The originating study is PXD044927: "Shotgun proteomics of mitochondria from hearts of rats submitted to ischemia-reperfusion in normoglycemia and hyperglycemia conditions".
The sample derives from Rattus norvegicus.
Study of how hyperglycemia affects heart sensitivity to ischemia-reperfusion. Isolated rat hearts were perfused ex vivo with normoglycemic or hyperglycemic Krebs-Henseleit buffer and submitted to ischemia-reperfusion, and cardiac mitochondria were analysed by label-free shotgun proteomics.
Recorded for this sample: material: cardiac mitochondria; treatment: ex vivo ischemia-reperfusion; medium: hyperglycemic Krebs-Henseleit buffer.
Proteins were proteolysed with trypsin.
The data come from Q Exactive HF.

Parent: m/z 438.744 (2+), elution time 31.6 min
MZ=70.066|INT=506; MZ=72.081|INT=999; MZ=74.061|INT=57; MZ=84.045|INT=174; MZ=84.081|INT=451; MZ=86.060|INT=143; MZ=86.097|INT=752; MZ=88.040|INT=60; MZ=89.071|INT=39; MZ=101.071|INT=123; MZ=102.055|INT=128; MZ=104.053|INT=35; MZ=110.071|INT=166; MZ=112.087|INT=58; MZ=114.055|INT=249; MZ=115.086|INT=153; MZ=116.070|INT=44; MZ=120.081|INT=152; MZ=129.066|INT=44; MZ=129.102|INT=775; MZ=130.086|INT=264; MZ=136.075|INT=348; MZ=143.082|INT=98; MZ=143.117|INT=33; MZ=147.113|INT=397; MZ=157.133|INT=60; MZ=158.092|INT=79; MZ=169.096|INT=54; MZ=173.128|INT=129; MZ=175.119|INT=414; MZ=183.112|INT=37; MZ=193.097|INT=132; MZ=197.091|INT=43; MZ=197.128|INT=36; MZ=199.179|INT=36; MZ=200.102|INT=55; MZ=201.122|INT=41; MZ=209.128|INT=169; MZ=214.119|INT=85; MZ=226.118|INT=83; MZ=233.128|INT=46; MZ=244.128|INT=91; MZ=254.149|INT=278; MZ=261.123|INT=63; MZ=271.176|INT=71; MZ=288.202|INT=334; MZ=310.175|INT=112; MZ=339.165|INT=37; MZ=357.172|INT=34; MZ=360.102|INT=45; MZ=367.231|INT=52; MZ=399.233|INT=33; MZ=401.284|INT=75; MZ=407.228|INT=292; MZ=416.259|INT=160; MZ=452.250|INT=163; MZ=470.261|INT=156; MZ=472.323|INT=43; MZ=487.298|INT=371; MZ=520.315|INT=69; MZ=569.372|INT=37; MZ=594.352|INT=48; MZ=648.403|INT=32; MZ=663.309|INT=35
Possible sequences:
* [Acetyl]-ADKLPYK [99%]
Modified residues: acetylation on the N-terminus; Elemental formula: C41H65N9O12; Calculated monoisotopic mass: 875.4753 Da; Matched intensity: 47%; Cleavages seen: 6 of 6; Protein match: Adenosylhomocysteinase (Ahcy, P10760); Protein's organism: Rattus norvegicus; Precursor neutral mass: 875.473 Da; Order not fixed by the main ion series: none
Annotated peaks:
MZ=70.066|INT=506 [imm(P)]; MZ=72.081|INT=999 [?]; MZ=74.061|INT=57 [?]; MZ=84.045|INT=174 [?]; MZ=84.081|INT=451 [imm(K-NH3)]; MZ=86.060|INT=143 [a1]; MZ=86.097|INT=752 [imm(L/I)]; MZ=88.040|INT=60 [imm(D)]; MZ=89.071|INT=39 [?]; MZ=101.071|INT=123 [?]; MZ=102.055|INT=128 [?]; MZ=104.053|INT=35 [?]; MZ=110.071|INT=166 [?]; MZ=112.087|INT=58 [?]; MZ=114.055|INT=249 [b1]; MZ=115.086|INT=153 [?]; MZ=116.070|INT=44 [?]; MZ=120.081|INT=152 [?]; MZ=129.066|INT=44 [?]; MZ=129.102|INT=775 [y1-H2O]; MZ=130.086|INT=264 [y1-NH3]; MZ=136.075|INT=348 [imm(Y)]; MZ=143.082|INT=98 [?]; MZ=143.117|INT=33 [?]; MZ=147.113|INT=397 [y1]; MZ=157.133|INT=60 [?]; MZ=158.092|INT=79 [?]; MZ=169.096|INT=54 [?]; MZ=173.128|INT=129 [?]; MZ=175.119|INT=414 [?]; MZ=183.112|INT=37 [?]; MZ=193.097|INT=132 [?]; MZ=197.091|INT=43 [?]; MZ=197.128|INT=36 [?]; MZ=199.179|INT=36 [?]; MZ=200.102|INT=55 [?]; MZ=201.122|INT=41 [?]; MZ=209.128|INT=169 [?]; MZ=214.119|INT=85 [?]; MZ=226.118|INT=83 [?]; MZ=233.128|INT=46 [?]; MZ=244.128|INT=91 [?]; MZ=254.149|INT=278 [?]; MZ=261.123|INT=63 [?]; MZ=271.176|INT=71 [?]; MZ=288.202|INT=334 [?]; MZ=310.175|INT=112 [y2]; MZ=339.165|INT=37 [b3-H2O]; MZ=357.172|INT=34 [b3]; MZ=360.102|INT=45 [?]; MZ=367.231|INT=52 [?]; MZ=399.233|INT=33 [?]; MZ=401.284|INT=75 [?]; MZ=407.228|INT=292 [y3]; MZ=416.259|INT=160 [?]; MZ=452.250|INT=163 [b4-H2O]; MZ=470.261|INT=156 [b4]; MZ=472.323|INT=43 [?]; MZ=487.298|INT=371 [?]; MZ=520.315|INT=69 [y4]; MZ=569.372|INT=37 [?]; MZ=594.352|INT=48 [?]; MZ=648.403|INT=32 [y5]; MZ=663.309|INT=35 [?]